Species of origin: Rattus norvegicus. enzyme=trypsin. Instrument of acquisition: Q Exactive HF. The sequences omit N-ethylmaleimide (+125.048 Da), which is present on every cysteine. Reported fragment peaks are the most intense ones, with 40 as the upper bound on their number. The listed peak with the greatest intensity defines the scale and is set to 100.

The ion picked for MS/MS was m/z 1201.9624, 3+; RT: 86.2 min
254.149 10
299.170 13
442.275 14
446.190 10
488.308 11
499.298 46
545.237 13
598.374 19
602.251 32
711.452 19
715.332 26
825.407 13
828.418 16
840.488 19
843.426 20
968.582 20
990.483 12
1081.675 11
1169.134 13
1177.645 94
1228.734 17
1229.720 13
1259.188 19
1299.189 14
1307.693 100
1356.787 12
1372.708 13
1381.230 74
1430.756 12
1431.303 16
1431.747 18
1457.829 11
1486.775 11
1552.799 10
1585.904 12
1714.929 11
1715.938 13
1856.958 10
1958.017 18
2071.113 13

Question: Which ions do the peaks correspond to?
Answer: 254.149 -> int(VGP) | 299.170 -> b_3 | 442.275 -> y_4 | 499.298 -> y_5 | 598.374 -> y_6 | 711.452 -> y_7 | 825.407 -> b_8-H2O | 840.488 -> y_8 | 843.426 -> b_8 | 968.582 -> y_9 | 990.483 -> b_9 | 1081.675 -> y_10 | 1169.134 -> y_21-NH3++ | 1177.645 -> y_21++ | 1228.734 -> y_11 | 1259.188 -> y_22++ | 1299.189 -> y_23-NH3++ | 1307.693 -> y_23++ | 1356.787 -> y_12 | 1372.708 -> y_24-NH3++ | 1381.230 -> y_24++ | 1430.756 -> y_25++ | 1457.829 -> y_13 | 1585.904 -> y_14 | 1714.929 -> y_15 | 1715.938 -> y_15 isotope | 1958.017 -> y_17 | 2071.113 -> y_18

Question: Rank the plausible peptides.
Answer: GQLTTDQVFPYPSVLNEEQTQFLKELVGPVAR
How sure: almost certain, 99%

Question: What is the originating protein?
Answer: Very long-chain specific acyl-CoA dehydrogenase, mitochondrial (Acadvl, F7FEX1), residues 80 to 111.